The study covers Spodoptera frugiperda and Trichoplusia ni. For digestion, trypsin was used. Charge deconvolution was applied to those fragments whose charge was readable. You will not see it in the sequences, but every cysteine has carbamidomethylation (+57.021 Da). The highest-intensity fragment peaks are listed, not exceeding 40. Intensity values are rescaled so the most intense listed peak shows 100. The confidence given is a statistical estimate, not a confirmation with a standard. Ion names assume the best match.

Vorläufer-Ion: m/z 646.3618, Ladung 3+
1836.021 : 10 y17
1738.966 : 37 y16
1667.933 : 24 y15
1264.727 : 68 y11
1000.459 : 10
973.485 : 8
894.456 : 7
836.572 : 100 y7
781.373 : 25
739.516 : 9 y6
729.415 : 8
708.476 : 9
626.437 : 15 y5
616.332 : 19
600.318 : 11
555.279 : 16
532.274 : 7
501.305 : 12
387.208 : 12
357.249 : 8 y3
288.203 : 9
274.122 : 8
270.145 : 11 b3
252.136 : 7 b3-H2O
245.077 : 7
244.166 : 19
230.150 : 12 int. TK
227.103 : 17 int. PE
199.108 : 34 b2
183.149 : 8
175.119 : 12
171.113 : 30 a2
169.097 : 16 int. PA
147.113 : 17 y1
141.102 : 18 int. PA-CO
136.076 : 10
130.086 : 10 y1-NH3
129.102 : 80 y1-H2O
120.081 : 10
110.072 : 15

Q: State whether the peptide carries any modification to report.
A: No, there is none to report.

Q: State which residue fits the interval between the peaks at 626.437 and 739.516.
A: Between the peaks lies a gap of 113.079, matching leucine or isoleucine (L/I), for which the residue mass is 113.084.

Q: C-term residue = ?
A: Lysine (K).

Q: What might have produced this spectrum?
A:
1. TPASSTKPESDPLLRPLK (prob. 99%)

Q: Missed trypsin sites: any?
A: It has none.